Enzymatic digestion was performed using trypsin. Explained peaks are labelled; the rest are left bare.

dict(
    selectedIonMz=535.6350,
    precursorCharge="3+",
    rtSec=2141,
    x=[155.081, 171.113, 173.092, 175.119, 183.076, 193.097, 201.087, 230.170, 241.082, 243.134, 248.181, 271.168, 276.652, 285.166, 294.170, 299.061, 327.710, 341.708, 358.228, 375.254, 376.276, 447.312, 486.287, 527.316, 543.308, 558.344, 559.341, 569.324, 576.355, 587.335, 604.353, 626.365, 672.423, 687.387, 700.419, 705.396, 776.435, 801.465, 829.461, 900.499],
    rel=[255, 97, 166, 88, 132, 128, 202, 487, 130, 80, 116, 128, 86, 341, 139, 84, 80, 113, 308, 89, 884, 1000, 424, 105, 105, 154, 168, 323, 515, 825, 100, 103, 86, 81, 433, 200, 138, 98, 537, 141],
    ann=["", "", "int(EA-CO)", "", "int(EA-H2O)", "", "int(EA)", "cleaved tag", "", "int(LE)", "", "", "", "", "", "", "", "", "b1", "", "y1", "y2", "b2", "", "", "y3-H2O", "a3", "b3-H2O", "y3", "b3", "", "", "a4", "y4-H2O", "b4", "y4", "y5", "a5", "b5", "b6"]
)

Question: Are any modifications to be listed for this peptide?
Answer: The answer is yes: a TMT 6/10/11-plex tag on the N-terminus and a TMT 6/10/11-plex tag on K10.

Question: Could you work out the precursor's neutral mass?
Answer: Take the m/z, subtract 1.00728, multiply what remains by 3, and you get 1603.883 Da.

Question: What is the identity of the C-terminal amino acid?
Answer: Lysine (K)

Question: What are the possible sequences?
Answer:
#1 (tmt)-QQTLEAEEAK(tmt), 0.99